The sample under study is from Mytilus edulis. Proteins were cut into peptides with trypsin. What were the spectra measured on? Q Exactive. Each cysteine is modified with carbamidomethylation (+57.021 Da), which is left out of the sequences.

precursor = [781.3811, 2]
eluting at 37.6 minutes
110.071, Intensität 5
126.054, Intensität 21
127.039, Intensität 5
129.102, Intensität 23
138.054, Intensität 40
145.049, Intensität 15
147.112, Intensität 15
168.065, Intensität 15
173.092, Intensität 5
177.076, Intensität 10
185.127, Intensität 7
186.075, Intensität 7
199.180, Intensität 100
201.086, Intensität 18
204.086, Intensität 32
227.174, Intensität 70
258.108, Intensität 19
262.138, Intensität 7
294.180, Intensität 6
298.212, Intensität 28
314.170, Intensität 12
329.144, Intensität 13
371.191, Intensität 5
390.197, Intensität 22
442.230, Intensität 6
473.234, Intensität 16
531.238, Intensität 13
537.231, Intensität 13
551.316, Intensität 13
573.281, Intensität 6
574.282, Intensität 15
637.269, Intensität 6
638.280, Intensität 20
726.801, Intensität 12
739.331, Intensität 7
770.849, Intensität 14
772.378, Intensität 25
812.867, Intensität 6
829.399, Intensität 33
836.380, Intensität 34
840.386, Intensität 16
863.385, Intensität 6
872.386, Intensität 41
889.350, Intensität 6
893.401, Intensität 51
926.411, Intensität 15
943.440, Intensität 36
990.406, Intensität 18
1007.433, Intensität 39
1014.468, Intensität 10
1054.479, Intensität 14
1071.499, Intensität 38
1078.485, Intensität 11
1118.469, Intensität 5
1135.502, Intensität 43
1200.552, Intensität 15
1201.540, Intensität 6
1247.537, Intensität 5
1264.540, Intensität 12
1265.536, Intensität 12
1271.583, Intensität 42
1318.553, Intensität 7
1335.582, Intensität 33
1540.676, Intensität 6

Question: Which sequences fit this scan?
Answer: IIAEGANGPTTM[Oxidation]GADK
Estimated confidence: confident, 99%

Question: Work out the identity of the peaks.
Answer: 199.180 [a2]; 227.174 [b2]; 893.401 [y9]; 1135.502 [y12]; 1271.583 [y14-CH4SO]; 1007.433 [y10]; 1071.499 [y12-CH4SO]; 943.440 [y10-CH4SO]; 836.380 [y8]; 1335.582 [y14]; 829.399 [y9-CH4SO]; 298.212 [b3]; 772.378 [precursor-H2O++]; 129.102 [y1-H2O]; 390.197 [y4]; 638.280 [y6]; 258.108 [int AEG]; 201.086 [int AE]; 990.406 [y10-NH3]; 473.234 [y5-CH4SO]; 1200.552 [y13-CH4SO]; 574.282 [y6-CH4SO]; 147.112 [y1]; 537.231 [y5]; 329.144 [int AEGA]; 1265.536 [y13 isotope]; 1264.540 [y13]; 314.170 [int IAE]; 1078.485 [y11]; 739.331 [y7]; 262.138 [y2]; 185.127 [int IA]; 1318.553 [y14-NH3]; 173.092 [int AE-CO]; 1118.469 [y12-NH3]; 371.191 [int IAEG]